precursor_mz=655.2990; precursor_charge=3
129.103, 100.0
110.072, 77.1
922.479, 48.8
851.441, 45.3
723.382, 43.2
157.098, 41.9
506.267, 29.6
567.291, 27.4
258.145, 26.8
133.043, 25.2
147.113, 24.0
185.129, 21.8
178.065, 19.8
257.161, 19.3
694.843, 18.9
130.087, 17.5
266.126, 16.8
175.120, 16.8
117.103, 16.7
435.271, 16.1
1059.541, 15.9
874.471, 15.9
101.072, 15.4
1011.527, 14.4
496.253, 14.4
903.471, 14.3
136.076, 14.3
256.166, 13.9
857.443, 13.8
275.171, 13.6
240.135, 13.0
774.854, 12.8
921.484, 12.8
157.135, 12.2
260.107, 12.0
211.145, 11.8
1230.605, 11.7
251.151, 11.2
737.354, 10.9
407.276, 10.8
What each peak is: y1 175.120, y4 496.253, y5 567.291, y7 723.382, y8 851.441, y9 922.479, y10 1059.541, y12 1230.605, y14^2 694.843, y15^2 774.854, b2 157.098, b3 256.166, a2 129.103, int(VC(cam)) 260.107, Q immonium 101.072, H immonium 110.072, C(cam) immonium 133.043, Y immonium 136.076
Best match: GVVC(cam)C(cam)SAGNHAQGVAYSAR (prob. 0.99)
Explained intensity: 60%
Bond coverage: 12 of 18
Source protein: Threonine dehydratase (NCU02450, V5IKK2)
Residues: 142-160
Organism: Neurospora crassa
Neutral mass: 1962.875 Da

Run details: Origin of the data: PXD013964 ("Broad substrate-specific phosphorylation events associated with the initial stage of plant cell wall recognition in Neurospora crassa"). In terms of species, the sample is from Neurospora crassa. Sample conditions: strain: FGSC 2489; genotype: wild type; medium: Vogel's salts, pre-grown on 2% sucrose; treatment: cellobiose; dose: 0.5%; time: 2 minute. enzyme=trypsin. Data were collected on Q Exactive.